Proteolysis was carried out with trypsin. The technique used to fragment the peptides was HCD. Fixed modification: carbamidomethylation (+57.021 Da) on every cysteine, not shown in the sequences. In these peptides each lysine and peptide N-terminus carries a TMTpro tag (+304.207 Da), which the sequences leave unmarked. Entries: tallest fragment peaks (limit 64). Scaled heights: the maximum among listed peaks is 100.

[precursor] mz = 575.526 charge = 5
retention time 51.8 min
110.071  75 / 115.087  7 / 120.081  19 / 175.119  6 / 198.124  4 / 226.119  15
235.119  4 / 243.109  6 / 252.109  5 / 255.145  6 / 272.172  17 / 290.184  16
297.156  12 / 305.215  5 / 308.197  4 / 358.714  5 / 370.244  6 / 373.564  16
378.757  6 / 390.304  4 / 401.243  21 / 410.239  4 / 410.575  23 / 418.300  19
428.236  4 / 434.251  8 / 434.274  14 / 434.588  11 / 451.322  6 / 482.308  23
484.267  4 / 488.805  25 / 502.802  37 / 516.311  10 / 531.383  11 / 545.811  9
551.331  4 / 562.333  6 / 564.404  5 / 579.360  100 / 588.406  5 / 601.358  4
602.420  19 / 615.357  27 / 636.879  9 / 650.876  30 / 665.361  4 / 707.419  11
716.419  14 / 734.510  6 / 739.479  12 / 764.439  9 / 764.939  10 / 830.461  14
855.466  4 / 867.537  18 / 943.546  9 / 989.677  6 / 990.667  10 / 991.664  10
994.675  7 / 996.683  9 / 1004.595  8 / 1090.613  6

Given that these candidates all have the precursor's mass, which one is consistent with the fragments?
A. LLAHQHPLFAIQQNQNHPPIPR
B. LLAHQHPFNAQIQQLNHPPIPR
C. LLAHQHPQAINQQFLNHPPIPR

Answer: C

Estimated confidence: 99%
Peak identities: 110.071 imm(H) | 120.081 imm(F) | 175.119 y1 | 198.124 internal-PQ-CO | 226.119 internal-PQ | 235.119 internal-HP | 243.109 internal-NQ | 252.109 internal-NH | 255.145 y2-NH3 | 272.172 y2 | 290.184 y5 2+ | 297.156 internal-PQA | 305.215 tag ion | 308.197 internal-PPI | 358.714 y6 2+ | 370.244 b4 2+ | 390.304 a1 | 410.239 internal-PQAI | 410.575 b8 3+ | 418.300 b1 | 434.251 b9 3+ | 434.274 b5 2+ | 434.588 b9 3+ iso1 | 482.308 y4 | 502.802 b6 2+ | 531.383 b2 | 545.811 y9 2+ | 551.331 b7 2+ | 562.333 y5-NH3 | 579.360 y5 | 602.420 b3 | 615.357 b8 2+ | 650.876 b9 2+ | 665.361 y11-NH3 2+ | 707.419 b10 2+ | 716.419 y6 | 739.479 b4 | 764.439 b11 2+ | 764.939 b11 2+ iso1 | 830.461 y7 | 867.537 b5 | 943.546 y8 | 1004.595 b6 | 1090.613 y9